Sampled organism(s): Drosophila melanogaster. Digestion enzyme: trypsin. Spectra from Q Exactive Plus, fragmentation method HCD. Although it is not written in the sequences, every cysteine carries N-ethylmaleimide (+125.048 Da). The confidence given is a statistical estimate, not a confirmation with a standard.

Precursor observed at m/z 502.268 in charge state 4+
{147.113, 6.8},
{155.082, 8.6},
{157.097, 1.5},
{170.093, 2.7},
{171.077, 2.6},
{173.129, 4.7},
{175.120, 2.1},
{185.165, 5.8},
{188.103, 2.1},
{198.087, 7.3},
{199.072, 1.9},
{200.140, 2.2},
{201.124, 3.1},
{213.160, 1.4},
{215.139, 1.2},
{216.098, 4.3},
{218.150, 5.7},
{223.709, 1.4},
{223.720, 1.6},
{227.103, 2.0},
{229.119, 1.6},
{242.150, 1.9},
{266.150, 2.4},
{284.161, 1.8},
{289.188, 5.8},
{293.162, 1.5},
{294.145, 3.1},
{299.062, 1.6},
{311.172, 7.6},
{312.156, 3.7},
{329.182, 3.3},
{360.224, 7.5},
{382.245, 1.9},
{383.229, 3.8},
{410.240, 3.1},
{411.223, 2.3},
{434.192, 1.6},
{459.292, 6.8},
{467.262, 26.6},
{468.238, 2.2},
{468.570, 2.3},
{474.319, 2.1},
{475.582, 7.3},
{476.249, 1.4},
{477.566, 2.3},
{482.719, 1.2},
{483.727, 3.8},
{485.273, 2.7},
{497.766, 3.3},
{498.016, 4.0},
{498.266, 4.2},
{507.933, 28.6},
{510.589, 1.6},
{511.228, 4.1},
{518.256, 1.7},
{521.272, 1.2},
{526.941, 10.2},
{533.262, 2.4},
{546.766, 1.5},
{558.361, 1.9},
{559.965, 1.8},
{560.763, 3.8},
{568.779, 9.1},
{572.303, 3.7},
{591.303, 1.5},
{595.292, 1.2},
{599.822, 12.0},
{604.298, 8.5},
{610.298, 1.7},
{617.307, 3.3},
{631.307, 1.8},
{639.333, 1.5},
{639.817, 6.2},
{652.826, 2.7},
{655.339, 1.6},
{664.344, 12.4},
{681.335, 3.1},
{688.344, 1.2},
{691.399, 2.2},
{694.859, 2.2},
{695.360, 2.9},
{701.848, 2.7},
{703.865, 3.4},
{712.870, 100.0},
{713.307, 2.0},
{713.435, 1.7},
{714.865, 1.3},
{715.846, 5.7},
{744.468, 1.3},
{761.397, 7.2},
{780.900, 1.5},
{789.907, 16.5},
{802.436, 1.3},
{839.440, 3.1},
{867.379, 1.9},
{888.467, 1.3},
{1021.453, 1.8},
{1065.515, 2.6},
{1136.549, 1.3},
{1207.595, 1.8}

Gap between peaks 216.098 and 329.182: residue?
The separation is 113.084, consistent with leucine or isoleucine (L/I) at residue mass 113.084.

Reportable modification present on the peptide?
No, none to report.

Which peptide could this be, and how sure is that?
QSLVGPPESMREHVVAAAK (99%)

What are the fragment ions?
147.113 y1 | 218.150 y2 | 289.188 y3 | 360.224 y4 | 459.292 y5 | 558.361 y6 | 599.822 y11^2+ | 664.344 y12^2+ | 712.870 y13^2+ | 475.582 y13^3+ | 761.397 y14^2+ | 507.933 y14^3+ | 789.907 y15^2+ | 526.941 y15^3+ | 839.440 y16^2+ | 559.965 y16^3+ | 216.098 b2 | 329.182 b3 | 485.273 b5 | 200.140 y2-H2O | 201.124 y2-NH3 | 591.303 y11-NH3^2+ | 655.339 y12-H2O^2+ | 703.865 y13-H2O^2+ | 780.900 y15-H2O^2+ | 198.087 b2-H2O | 199.072 b2-NH3 | 311.172 b3-H2O | 312.156 b3-NH3 | 410.240 b4-H2O | 411.223 b4-NH3 | 467.262 b5-H2O | 715.846 b13-H2O^2+ | 188.103 a2 | 497.766 prec-H2O^4+ | 498.016 prec-NH3^4+ | 155.082 internal-GP | 157.097 internal-VG | 185.165 internal-LV-CO | 213.160 internal-LV | 227.103 internal-PE | 242.150 internal-VAA | 498.266 prec-NH3^4+ isotope

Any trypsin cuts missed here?
Yes, 1: after R11.

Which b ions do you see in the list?
b2, b3 and b5.

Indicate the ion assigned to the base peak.
m/z 712.870 is y13^2+: the last 13 residues (PESMREHVVAAAK), charge 2+.

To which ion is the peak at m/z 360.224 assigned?
Identity of m/z 360.224: y4 - the last 4 residues (AAAK), charge 1+.